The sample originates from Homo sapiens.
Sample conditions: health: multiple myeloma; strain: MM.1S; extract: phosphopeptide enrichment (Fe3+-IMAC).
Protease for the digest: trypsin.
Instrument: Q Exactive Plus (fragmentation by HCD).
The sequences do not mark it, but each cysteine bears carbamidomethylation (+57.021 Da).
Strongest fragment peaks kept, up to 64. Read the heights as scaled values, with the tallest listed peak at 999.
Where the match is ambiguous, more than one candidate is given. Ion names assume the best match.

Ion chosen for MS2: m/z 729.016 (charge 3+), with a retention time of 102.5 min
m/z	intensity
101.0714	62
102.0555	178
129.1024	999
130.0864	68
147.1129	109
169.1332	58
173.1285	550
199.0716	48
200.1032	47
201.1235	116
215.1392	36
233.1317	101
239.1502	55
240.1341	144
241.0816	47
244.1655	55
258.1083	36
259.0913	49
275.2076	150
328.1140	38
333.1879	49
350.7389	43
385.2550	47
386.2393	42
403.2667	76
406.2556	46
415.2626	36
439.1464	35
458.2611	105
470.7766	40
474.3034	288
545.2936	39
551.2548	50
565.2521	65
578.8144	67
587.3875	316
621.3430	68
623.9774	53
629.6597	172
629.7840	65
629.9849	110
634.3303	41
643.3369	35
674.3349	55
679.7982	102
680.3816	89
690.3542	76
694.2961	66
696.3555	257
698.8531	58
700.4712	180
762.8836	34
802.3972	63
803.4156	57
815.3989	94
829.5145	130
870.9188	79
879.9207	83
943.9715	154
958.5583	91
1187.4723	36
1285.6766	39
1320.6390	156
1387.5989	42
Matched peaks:
101.0714 → imm(Q)
102.0555 → imm(E)
129.1024 → y1-H2O
130.0864 → y1-NH3
147.1129 → y1
173.1285 → a2
200.1032 → int AQ
201.1235 → b2
241.0816 → int EE-H2O
258.1083 → int EQ
259.0913 → int EE
275.2076 → y2
350.7389 → y6++
385.2550 → y3-H2O
386.2393 → y3-NH3
403.2667 → y3
406.2556 → y7-H2O++
415.2626 → y7++
458.2611 → b4
470.7766 → y8-H2O++
474.3034 → y4
545.2936 → b5
565.2521 → b10-H3PO4++
578.8144 → y10-H3PO4++
587.3875 → y5
643.3369 → y11-H3PO4++
674.3349 → b6
694.2961 → b12-H3PO4++
696.3555 → prec-H3PO4+++
700.4712 → y6
802.3972 → b7
815.3989 → y14-H3PO4++
829.5145 → y7
879.9207 → y15-H3PO4++
943.9715 → y16-H3PO4++
958.5583 → y8
1387.5989 → b12-H3PO4
Possible identities:
#1 SLKESEQES(ph)EEEILAQKK (prob. 99%)
Mods: phosphorylation on S9; Intensity explained: 72%; Bonds covered: 13 of 17; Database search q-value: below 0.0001; Taxon: Homo sapiens; Precursor neutral mass: 2184.026 Da; Order not shown by the fragments: S1-L2, K3-E4, E8-E10